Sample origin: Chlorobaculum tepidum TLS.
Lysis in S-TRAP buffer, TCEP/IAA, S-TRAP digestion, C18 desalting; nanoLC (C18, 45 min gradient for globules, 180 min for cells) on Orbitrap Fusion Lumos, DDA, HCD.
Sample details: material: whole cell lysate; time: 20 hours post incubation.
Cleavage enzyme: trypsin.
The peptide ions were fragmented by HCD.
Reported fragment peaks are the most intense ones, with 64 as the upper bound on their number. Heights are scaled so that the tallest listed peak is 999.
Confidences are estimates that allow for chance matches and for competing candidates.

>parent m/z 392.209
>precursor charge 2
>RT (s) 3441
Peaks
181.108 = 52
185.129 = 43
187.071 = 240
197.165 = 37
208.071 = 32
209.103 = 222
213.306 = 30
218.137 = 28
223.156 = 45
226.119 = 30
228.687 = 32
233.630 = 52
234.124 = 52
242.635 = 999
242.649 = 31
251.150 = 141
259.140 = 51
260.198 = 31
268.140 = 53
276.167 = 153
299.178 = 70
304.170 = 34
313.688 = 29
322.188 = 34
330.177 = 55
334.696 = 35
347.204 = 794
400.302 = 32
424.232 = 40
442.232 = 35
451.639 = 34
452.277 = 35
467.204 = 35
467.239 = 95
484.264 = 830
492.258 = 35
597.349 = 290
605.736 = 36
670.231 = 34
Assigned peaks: 181.11 (HA-CO internal), 185.13 (AL internal), 187.07 (b2), 209.10 (HA internal), 223.16 (LH-CO internal), 233.63 (y4-H2O²⁺), 234.12 (y4-NH3²⁺), 242.64 (y4²⁺), 251.15 (LH internal), 259.14 (y2-NH3), 276.17 (y2), 299.18 (y5²⁺), 322.19 (ALH internal), 330.18 (y3-NH3), 334.70 (y6²⁺), 347.20 (y3), 467.24 (y4-NH3), 484.26 (y4), 597.35 (y5)
Match: DALHATR
Confidence: high, 99%
Next best: none
PTMs: none; Chemical formula: C32H54N12O11; From protein: Chaperonin GroEL (groEL, Q8KF02); Location: 398-404; Peptide ends: one end was not made by the enzyme; Order not shown by the fragments: T6-R7